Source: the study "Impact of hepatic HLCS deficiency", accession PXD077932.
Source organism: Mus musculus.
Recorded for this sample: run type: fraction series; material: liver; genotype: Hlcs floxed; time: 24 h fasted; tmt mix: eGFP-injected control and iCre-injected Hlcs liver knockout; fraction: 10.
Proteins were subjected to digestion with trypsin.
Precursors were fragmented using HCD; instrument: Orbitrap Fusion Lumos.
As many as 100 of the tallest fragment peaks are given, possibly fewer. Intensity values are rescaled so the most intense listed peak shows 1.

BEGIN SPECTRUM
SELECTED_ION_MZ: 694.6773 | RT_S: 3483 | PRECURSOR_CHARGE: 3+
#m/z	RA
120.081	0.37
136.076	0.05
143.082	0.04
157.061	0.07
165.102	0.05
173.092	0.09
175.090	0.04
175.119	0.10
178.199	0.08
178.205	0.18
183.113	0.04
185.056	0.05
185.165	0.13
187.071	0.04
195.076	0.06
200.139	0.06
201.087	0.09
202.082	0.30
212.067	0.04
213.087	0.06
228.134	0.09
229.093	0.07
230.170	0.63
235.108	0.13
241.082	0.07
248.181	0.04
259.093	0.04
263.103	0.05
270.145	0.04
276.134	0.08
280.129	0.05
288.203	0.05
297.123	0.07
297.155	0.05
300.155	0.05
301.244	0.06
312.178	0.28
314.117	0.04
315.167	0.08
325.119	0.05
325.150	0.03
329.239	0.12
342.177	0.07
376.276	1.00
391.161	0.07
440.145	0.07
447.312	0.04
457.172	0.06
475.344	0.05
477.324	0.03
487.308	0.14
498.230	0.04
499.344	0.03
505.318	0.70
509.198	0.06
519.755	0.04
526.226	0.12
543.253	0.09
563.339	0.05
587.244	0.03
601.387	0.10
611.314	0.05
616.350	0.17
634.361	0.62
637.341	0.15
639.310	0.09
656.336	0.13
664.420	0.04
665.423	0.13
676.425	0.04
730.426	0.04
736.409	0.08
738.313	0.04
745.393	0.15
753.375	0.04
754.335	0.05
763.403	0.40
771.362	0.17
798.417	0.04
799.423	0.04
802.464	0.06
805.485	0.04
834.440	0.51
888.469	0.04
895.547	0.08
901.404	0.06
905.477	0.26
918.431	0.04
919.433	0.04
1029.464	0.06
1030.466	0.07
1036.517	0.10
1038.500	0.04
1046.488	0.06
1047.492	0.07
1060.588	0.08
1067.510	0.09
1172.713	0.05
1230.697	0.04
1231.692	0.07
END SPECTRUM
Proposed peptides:
- SNLNNIDFQMAAEEEK[TMT6plex] (90%)
PTMs: a TMT 6/10/11-plex tag on K16 | Molecular formula: C85[13C]4H141N22[15N]O32S | Theoretical neutral mass: 2080.9938 Da | Precursor mass error: +7.8 ppm | Share of listed intensity explained: 67% | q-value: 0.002
Marked peaks: 376.276 [y1+], 505.318 [y2+], 230.170 [tag ion], 634.361 [y3+], 834.440 [y5+], 763.403 [y4+], 120.081 [Imm-F], 202.082 [b2+], 905.477 [y6+], 771.362 [b7+], 616.350 [y3-H2O+], 745.393 [y4-H2O+], 487.308 [y2-H2O+], 235.108 [internal DF-CO], 656.336 [b6+], 526.226 [b5-NH3+], 1036.517 [y7+], 201.087 [internal AE], 639.310 [b6-NH3+], 173.092 [internal AE-CO], 543.253 [b5+], 228.134 [internal NL], 276.134 [internal FQ], 315.167 [b3+], 241.082 [internal EE-H2O], 342.177 [internal NLN], 1047.492 [b9+ isotope], 229.093 [internal NN], 391.161 [internal DFQ], 1030.466 [b9-NH3+ isotope], 1029.464 [b9-NH3+], 1046.488 [b9+], 200.139 [internal NL-CO], 901.404 [b8-NH3+], 754.335 [b7-NH3+], 297.155 [b3-H2O+], 185.056 [b2-NH3+], 263.103 [internal DF], 259.093 [internal EE], 143.082 [internal AA], 919.433 [b8+ isotope], 918.431 [b8+]